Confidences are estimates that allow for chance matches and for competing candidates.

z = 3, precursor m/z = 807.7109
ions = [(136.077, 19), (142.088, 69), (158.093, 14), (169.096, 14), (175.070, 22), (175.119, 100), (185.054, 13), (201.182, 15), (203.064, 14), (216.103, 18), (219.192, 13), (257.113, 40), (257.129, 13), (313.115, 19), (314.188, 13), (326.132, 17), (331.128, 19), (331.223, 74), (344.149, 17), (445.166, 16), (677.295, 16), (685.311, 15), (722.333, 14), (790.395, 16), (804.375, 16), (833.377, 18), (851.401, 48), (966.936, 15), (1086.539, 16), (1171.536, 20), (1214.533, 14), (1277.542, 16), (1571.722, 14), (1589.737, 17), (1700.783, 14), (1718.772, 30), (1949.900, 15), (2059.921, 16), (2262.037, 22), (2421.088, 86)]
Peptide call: [+42.0106]-VDSQNVEGYRPAPDFEEDRR
Match probability: 0.90
Mods: acetylation on the N-terminus
Monoisotopic mass: 2420.0993 Da
Precursor error: +4.8 ppm
Backbone bonds with an ion: 9 of 19
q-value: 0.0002
Observed mass: 2420.111 Da
Explained peaks: 136.077 [immonium Y] | 142.088 [b1] | 158.093 [y1-NH3] | 169.096 [int(PA)] | 175.070 [int(DS-CO)] | 175.119 [y1] | 185.054 [int(DS-H2O)] | 203.064 [int(DS)] | 257.113 [b2] | 313.115 [int(DSQ-H2O)] | 314.188 [y2-NH3] | 326.132 [b3-H2O] | 331.128 [int(DSQ)] | 331.223 [y2] | 344.149 [b3] | 445.166 [int(DSQN)] | 685.311 [b6] | 722.333 [y18^3] | 804.375 [y13^2] | 833.377 [y6-H2O] | 851.401 [y6] | 966.936 [y16-NH3^2] | 1214.533 [y10-NH3] | 1589.737 [y13-H2O] | 1700.783 [b15-NH3] | 1718.772 [y14-H2O] | 1949.900 [y16] | 2059.921 [y17-H2O] | 2262.037 [y19-H2O]

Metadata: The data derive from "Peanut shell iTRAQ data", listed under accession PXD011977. Derived from Arachis hypogaea. Enzyme used for proteolysis: trypsin. The instrument was TripleTOF 5600.